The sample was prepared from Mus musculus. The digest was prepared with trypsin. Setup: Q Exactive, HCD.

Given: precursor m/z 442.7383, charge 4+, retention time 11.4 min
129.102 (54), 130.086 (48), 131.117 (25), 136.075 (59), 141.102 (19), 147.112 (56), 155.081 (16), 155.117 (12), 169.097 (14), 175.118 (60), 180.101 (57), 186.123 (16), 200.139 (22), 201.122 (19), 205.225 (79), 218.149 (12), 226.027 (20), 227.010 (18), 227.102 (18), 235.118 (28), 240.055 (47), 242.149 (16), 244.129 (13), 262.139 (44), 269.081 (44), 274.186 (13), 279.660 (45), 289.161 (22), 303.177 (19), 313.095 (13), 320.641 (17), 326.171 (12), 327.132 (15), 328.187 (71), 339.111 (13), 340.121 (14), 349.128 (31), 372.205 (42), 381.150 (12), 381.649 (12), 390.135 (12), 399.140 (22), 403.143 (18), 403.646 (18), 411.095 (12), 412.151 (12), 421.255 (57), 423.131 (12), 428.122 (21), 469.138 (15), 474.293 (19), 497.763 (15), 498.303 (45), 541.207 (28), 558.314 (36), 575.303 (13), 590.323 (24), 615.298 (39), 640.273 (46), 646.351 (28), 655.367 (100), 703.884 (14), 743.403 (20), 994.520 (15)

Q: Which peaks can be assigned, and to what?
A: y5 655.367, y5^2 328.187, y1 175.118, y3 421.255, y4^2 279.660, y4 558.314, y9^2 590.323, y8 994.520, y8^2 497.763, y11^2 703.884, y2 274.186

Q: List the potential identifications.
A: LM(ox)TNLK(cam)TTHPHFVR
Confidence: probable

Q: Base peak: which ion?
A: The identity of the m/z 655.367 peak is y5: the last 5 residues (PHFVR), charge 1+.

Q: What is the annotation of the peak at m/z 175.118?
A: The m/z 175.118 peak is y1, meaning the last residue (R), charge 1+.

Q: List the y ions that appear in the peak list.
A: y1, y2, y3, y4, y5, y8, y9 and y11.